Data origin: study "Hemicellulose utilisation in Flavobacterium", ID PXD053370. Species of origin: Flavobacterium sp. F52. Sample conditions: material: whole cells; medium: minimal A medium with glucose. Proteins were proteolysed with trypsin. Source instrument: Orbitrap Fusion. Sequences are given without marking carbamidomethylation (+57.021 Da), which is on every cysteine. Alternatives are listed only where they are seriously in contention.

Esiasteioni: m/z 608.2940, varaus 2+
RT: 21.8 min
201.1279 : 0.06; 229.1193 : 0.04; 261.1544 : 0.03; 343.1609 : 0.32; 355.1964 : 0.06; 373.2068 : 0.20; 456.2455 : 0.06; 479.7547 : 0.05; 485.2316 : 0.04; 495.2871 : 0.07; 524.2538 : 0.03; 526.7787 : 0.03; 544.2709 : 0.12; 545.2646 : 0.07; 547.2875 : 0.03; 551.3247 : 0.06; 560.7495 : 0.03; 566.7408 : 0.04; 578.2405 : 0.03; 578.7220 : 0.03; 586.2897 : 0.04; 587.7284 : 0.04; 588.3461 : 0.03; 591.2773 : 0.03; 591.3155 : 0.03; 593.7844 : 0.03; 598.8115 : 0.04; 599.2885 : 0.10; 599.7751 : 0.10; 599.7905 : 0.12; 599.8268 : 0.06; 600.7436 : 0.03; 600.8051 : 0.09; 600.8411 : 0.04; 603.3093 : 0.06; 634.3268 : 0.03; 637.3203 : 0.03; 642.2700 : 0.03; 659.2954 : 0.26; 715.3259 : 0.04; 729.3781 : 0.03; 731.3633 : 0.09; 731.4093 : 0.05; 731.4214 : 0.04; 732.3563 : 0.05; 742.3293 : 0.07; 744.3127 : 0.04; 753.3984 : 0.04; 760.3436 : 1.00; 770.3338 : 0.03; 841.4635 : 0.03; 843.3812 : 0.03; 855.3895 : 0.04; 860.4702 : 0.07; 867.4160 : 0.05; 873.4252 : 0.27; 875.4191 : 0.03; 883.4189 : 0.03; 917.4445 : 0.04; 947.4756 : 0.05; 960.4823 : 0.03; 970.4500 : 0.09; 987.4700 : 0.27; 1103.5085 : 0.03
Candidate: DLNLTDGNPEK
Conf.: 0.99
Runners-up: none
Formula: C50H82N14O21
Calculated mass: 1214.5779 Da
Explained intensity: 60%
Bond coverage: 6 of 10
Identified fragments:
b2	229.1193
b3	343.1609
y3-H2O	355.1964
y3	373.2068
b4	456.2455
y9-H2O++	485.2316
y5	544.2709
precursor-H2O++	599.2885
precursor-H2O++ isotope	599.7905
y6-NH3	642.2700
y6	659.2954
y7-H2O	742.3293
y7	760.3436
b8	843.3812
y8	873.4252
y9-NH3	970.4500
y9	987.4700